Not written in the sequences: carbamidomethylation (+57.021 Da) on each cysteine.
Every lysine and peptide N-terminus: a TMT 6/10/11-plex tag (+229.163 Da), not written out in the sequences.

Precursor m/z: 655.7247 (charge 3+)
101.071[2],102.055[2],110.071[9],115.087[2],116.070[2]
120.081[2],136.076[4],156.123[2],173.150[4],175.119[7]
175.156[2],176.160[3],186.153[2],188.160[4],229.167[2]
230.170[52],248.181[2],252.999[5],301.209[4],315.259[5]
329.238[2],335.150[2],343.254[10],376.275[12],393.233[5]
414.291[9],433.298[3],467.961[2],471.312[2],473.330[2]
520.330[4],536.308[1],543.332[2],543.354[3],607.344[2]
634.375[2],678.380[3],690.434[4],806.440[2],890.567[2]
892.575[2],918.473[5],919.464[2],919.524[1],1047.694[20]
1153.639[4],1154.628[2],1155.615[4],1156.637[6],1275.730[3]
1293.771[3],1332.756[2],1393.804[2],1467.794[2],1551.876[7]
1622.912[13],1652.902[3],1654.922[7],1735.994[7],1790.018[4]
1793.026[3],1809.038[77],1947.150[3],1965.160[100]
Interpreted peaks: 230.17 whole tag, 315.26 a(1), 343.25 b(1), 376.28 y(1), 414.29 b(2), 433.30 y(2), 471.31 b(3), 520.33 y(3), 690.43 y(5), 918.47 b(8), 1047.69 y(6), 1275.73 b(9), 1332.76 b(10), 1393.80 y(10), 1551.88 y(12), 1622.91 y(13), 1965.16 p
Best hit: LAGTSGSDKGLSGK - 99%
Molecular formula: C76[13C]12H152N19[15N]3O27
Calculated monoisotopic mass: 1964.1511 Da
Observed mass: 1964.152 Da
Order not shown by the fragments: S5-D8

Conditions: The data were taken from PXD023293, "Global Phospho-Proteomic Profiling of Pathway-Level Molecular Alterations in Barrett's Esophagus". Biological source: Homo sapiens. Recorded for this sample: material: esophageal biopsy; multiplexed: Barrett's esophagus, paired adjacent normal and non-Barrett's control biopsies. Digestion of the proteins employed trypsin. The peptides were measured on Q Exactive HF-X. Multiply charged fragments may be listed at their singly charged m/z, since the data were charge-deconvoluted.